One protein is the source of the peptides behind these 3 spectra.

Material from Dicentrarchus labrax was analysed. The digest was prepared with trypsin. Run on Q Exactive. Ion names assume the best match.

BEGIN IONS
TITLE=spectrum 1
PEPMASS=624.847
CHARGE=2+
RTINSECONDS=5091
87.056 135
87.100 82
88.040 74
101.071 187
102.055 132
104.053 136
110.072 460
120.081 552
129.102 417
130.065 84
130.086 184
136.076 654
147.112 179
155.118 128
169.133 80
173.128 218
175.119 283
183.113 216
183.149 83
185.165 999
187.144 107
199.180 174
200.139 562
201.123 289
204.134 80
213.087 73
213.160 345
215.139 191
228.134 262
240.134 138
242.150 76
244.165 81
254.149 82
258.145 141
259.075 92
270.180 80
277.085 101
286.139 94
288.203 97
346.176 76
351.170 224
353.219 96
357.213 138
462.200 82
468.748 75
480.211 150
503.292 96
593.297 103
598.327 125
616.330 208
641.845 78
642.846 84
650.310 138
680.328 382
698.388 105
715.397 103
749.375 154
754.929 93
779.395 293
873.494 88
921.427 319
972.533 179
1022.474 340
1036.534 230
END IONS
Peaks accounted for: y1 (147.112) | y2 (204.134) | y3 (351.170) | y4 (480.211) | y5 (593.297) | y6 (680.328) | y7 (779.395) | y10 (1036.534) | b2 (213.160) | b3 (270.180) | b4 (357.213) | y1-H2O (129.102) | y1-NH3 (130.086) | y4-H2O (462.200) | y7-CH4SO (715.397) | y10-CH4SO (972.533) | a2 (185.165) | p-NH3^2 (616.330) | internal-LGS-H2O (240.134) | internal-LGS (258.145) | E immonium (102.055) | M immonium (104.053)
Top hit: VLGSLVSLEM(ox)GK (confidence 0.99)

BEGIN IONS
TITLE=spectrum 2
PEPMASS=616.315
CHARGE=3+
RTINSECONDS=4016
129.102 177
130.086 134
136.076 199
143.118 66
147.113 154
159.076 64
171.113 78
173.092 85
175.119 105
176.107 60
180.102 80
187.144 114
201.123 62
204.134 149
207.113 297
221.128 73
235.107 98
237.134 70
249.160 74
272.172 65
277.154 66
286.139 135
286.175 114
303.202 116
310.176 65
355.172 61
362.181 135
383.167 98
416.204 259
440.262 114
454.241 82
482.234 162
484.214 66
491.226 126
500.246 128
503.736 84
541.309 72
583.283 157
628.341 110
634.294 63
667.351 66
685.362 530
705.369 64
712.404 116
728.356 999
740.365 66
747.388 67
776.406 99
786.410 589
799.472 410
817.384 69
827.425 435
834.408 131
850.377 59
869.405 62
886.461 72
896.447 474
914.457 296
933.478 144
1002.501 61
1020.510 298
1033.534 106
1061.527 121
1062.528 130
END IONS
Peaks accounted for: y1 (147.113) | y2 (204.134) | y3 (303.202) | y4 (440.262) | y5 (541.309) | y6 (628.341) | y7 (685.362) | y8 (786.410) | y9 (933.478) | y10 (1020.510) | b4 (500.246) | b6 (728.356) | b7 (827.425) | b8 (914.457) | b9 (1061.527) | y1-H2O (129.102) | y1-NH3 (130.086) | y3-NH3 (286.175) | y7-H2O (667.351) | y10-H2O (1002.501) | b3-H2O (383.167) | b4-H2O (482.234) | b8-H2O (896.447) | a8 (886.461) | a9 (1033.534) | internal-TG (159.076) | internal-SF-CO (207.113) | internal-SF (235.107) | internal-HV (237.134) | b9 iso1 (1062.528)
Top hit: DERVDLVSFTGSTHVGK (confidence 0.99)

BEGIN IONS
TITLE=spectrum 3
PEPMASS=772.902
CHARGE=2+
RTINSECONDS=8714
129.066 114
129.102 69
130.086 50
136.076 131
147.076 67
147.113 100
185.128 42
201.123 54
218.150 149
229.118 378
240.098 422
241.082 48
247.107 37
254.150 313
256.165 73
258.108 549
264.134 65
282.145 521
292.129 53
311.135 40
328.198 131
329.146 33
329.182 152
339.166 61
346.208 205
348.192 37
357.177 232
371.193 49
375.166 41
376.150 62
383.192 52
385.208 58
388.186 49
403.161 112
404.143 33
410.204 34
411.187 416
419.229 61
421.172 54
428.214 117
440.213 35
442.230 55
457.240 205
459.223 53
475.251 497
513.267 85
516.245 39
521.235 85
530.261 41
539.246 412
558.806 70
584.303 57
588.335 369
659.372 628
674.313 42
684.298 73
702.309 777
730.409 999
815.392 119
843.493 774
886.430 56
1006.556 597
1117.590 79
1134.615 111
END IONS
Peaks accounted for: y1 (147.113) | y2 (218.150) | y3 (346.208) | y4 (475.251) | y5 (588.335) | y6 (659.372) | y7 (730.409) | y8 (843.493) | y9 (1006.556) | y10 (1134.615) | b3 (282.145) | b4 (411.187) | b5 (539.246) | b6 (702.309) | b7 (815.392) | b8 (886.430) | y1-H2O (129.102) | y1-NH3 (130.086) | y2-NH3 (201.123) | y3-H2O (328.198) | y3-NH3 (329.182) | y4-H2O (457.240) | y10-NH3 (1117.590) | y10-H2O^2 (558.806) | b3-H2O (264.134) | b5-H2O (521.235) | b6-H2O (684.298) | a3 (254.150) | a4 (383.192) | a6 (674.313) | internal-LA (185.128) | internal-VE (229.118) | internal-EQ-H2O (240.098) | internal-LAA (256.165) | internal-EQ (258.108) | internal-QY (292.129) | internal-EQA-H2O (311.135) | internal-EQA (329.146) | internal-VEQ-H2O (339.166) | internal-YLA (348.192) | internal-VEQ (357.177) | internal-IEQ (371.193) | internal-AAIE (385.208) | internal-EQY-H2O (403.161) | internal-YLAA (419.229) | internal-EQY (421.172) | internal-AVEQ (428.214) | internal-AIEQ (442.230) | Y immonium (136.076)
Top hit: (pyro)-QAVEQYLAAIEQAK (confidence 0.99)

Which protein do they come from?
Alpha-aminoadipic semialdehyde dehydrogenase (aldh7a1, A0A8P4GDB5).

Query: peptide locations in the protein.
VLGSLVSLEMGK (130-141), DERVDLVSFTGSTHVGK (267-283), QAVEQYLAAIEQAK (379-392).

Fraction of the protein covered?
That is 43 of 542 residues, so 8%.